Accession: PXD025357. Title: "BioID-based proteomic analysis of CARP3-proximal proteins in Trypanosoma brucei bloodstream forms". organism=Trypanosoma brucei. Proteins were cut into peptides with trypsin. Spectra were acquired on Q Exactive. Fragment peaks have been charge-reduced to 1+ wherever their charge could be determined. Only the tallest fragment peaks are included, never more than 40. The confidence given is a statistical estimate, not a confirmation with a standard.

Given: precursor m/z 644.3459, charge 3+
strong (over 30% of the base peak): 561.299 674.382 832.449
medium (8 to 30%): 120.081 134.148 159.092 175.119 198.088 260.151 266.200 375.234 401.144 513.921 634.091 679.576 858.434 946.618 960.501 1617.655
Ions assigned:
175.119  y1
375.234  y3
561.299  y5
674.382  y6
832.449  y8
960.501  y9
858.434  b9
401.144  b4-H2O
Match: EAAM[Oxidation]IALAALQSALGESLR
Certainty: good
Could also be: n/a
Mods: oxidation on M4
Calculated monoisotopic mass: 1930.0194 Da
Precursor mass error: -1.8 ppm
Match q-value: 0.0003
Protein: Proteasome subunit alpha type-1 (Q9GU37)
Observed mass: 1930.016 Da
Stretches of unproven order: E1-A9, S12-A13, G15-E16, S17-L18